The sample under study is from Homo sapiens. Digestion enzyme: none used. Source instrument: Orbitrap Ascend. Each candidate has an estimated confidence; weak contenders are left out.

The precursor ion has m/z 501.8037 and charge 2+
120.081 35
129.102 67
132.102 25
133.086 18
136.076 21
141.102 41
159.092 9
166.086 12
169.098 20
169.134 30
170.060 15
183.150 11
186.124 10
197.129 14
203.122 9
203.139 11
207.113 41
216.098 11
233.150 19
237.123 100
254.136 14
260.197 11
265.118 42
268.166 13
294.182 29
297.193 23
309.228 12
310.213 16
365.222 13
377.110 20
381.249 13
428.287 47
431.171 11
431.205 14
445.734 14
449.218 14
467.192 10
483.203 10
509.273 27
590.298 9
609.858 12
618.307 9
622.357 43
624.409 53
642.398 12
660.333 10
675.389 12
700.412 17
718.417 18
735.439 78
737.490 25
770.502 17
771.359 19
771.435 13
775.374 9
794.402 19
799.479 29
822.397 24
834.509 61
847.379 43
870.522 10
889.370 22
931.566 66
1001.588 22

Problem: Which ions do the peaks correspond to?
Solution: 166.086: y1 +F | 294.182: y2 +K | 509.273: y4 +SQ | 622.357: y5 +L | 735.439: y6 +L | 834.509: y7 +V | 931.566: y8 +P | 169.098: b2 +AP | 268.166: b3 +V | 381.249: b4 +L | 718.417: y6-NH3 | 141.102: a2 | 310.213: int. PVL | 120.081: F immonium

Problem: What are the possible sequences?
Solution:
* APVLLSQKF, 0.99

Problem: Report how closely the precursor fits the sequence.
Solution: The mass error is +1.9 ppm, as the calculated m/z is 501.8028.